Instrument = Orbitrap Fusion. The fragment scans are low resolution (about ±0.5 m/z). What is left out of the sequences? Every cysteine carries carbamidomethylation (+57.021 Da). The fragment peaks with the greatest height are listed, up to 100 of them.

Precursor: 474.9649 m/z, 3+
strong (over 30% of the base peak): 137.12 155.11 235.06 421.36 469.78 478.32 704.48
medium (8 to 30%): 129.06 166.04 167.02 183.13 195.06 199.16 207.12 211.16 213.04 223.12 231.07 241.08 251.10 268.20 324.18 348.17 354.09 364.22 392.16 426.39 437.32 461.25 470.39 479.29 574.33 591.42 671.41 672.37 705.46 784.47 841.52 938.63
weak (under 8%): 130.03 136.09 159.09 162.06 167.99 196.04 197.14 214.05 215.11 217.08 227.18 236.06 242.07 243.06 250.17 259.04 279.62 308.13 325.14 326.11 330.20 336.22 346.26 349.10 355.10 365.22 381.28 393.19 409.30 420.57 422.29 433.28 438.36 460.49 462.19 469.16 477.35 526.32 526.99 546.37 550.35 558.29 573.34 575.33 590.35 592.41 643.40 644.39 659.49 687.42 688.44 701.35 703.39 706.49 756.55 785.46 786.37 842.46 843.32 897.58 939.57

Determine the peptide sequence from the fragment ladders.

Given a precursor m/z of 474.9649 and a charge of 3+, the neutral mass equals 1421.873 Da.

y ladder, starting at 19.018 for water plus a proton, read from the C-terminus:
y ion 155.11: +136.09 = residues not identified by this step
y ion 268.20: +113.09 = L/I
y ion 381.28: +113.08 = L/I
y ion 478.32: +97.04 = P
y ion 591.42: +113.10 = L/I
y ion 704.48: +113.06 = L/I
y ion 841.52: +137.04 = H
y ion 938.63: +97.11 = P
Final y -> MH+: 484.25 = residues not identified by this step

From these steps alone: (484.25 Da)PHLLPLL(136.09 Da). Read L as L or I.

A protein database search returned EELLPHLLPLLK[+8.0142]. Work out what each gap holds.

The gap of 484.25 is EELL, calculated 484.253.
The gap of 136.09 is K[+8.0142], calculated 136.109.
Peptide mass: 1421.874 Da (calculated).

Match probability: 0.99
Peak assignments: y1-H2O 137.12, y1 155.11, a2 231.07, b2-H2O 241.08, y2-H2O 250.17, b2 259.04, y2 268.20, b3-H2O 354.09, b3-H2O M+1 355.10, y3-NH3 364.22, y3-NH3 M+1 365.22, y3 381.28, y7 2+ 421.36, y4-NH3 or y8-NH3 2+ 461.25, y8 2+ 469.78, y4 478.32, y4 M+1 479.29, y9 2+ 526.32, y5 591.42, y5 M+1 592.41, b6-H2O 701.35, y6 704.48, y6 M+1 705.46, y7 841.52, y7 M+1 842.46, y8 938.63, y8 M+1 939.57